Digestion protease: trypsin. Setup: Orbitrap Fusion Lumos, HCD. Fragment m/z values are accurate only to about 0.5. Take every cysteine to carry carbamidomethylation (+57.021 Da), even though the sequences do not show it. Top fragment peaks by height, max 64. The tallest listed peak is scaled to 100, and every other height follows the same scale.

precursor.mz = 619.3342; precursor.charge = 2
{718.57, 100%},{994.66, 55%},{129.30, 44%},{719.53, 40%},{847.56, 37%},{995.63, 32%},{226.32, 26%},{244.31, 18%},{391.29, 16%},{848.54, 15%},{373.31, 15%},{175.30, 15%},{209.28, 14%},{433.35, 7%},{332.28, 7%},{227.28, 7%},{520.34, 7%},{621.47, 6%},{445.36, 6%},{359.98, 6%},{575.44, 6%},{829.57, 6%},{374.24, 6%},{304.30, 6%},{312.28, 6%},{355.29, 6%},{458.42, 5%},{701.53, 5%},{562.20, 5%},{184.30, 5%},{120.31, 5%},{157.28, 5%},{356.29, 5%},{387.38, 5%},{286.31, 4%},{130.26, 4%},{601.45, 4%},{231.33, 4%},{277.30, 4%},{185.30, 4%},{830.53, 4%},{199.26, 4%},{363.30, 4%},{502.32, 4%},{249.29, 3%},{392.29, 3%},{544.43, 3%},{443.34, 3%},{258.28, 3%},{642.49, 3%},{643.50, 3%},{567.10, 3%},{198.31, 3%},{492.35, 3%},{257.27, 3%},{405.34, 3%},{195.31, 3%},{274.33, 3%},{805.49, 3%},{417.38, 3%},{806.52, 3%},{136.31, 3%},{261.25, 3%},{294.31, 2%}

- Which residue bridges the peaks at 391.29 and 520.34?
  The spacing of 129.05 matches glutamate (E), whose residue mass is 129.04.

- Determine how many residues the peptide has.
  It has 10 residues.

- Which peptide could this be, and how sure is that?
  DKFEPYALVR
Match confidence: 99%

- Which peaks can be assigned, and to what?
  120.31 [imm. F] | 136.31 [imm. Y] | 157.28 [y1-H2O] | 175.30 [y1] | 226.32 [b2-H2O] | 244.31 [b2] | 257.27 [y2-NH3] | 274.33 [y2] | 363.30 [a3] | 373.31 [b3-H2O] | 387.38 [y3] | 391.29 [b3] | 392.29 [b3 isotope] | 458.42 [y4] | 492.35 [a4] | 502.32 [b4-H2O] | 520.34 [b4] | 621.47 [y5] | 701.53 [y6-NH3] | 718.57 [y6] | 719.53 [y6 isotope] | 829.57 [y7-H2O] | 847.56 [y7] | 848.54 [y7 isotope] | 994.66 [y8] | 995.63 [y8 isotope]

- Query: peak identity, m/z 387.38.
  m/z 387.38 is due to y3, that is, the last 3 residues (LVR), charge 1+.

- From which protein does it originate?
  Uncharacterized protein (Tb11.39.0010, Q386X1), residues 107 to 116 (shared; other genes: 2).